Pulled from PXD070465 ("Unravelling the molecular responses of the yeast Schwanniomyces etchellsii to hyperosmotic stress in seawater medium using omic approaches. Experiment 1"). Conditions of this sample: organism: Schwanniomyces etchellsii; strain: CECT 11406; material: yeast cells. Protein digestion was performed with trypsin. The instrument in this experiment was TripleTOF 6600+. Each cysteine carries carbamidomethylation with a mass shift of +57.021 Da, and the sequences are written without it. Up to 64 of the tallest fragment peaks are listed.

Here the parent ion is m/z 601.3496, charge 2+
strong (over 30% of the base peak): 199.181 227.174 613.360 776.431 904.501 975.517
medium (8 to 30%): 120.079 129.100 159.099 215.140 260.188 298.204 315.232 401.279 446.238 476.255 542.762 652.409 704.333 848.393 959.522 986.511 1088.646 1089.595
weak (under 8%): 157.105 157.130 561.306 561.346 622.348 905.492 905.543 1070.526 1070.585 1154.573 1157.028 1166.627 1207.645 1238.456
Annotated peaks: 401.279 (y(3)), 613.360 (y(5)), 776.431 (y(6)), 975.517 (y(8)), 227.174 (b(2)), 1070.585 (y(9)-H2O), 199.181 (a(2))
Putative peptide: ILAQYPDILR
Reliability: 90%
Modifications: none
Elemental formula: C56H92N14O15
Monoisotopic mass: 1200.6867 Da
Precursor mass error: -1.7 ppm
Bonds covered: 4 of 9
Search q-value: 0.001
Observed mass: 1200.685 Da
Order taken from the database: A3-Q4, P6-D7, I8-R10